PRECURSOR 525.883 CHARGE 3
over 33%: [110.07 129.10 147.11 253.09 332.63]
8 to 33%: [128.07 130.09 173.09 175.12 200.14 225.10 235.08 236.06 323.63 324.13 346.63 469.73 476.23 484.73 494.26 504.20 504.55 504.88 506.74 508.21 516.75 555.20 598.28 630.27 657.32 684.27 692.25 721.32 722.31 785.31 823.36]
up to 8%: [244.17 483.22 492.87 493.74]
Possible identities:
- DHAAC[Carbamidomethyl]HVTDQM[Oxidation]M[Oxidation]K	0.99
Modifications: carbamidomethylation on C5, oxidation on M11 and oxidation on M12
Calculated monoisotopic mass: 1574.6276 Da
Share of listed intensity explained: 56%
Measured neutral mass: 1574.627 Da
Residues whose order the peaks leave open: D1-H2, A4-C5, Q10-M12
Marked peaks: H immonium (110.07), y1-18 (129.10), y1-17 (130.09), y1 (147.11), a2 (225.10), b2-18 (235.08), b2 (253.09), b3 (324.13), b6(2+) (346.63), b9(2+) (504.20), parent-64(3+) (504.55), parent-64(3+)+i (504.88), b5 (555.20), y5 (684.27), b6 (692.25), y6 (785.31)

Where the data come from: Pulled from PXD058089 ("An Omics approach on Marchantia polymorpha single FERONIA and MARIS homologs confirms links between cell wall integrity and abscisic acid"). Sample: Marchantia polymorpha. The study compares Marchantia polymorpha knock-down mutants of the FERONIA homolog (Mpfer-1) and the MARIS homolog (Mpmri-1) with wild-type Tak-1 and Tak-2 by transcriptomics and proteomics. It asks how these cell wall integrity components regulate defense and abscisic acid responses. Experimental condition: run type: fraction series; material: thallus with rhizoids; pooled conditions: Tak-1, Tak-2, Mpfer-1, Mpmri-1; extract: strong cation exchange fractionation; fraction: SCX fraction 7. Cleaved with trypsin. MS/MS on Q Exactive Plus, fragmentation by HCD.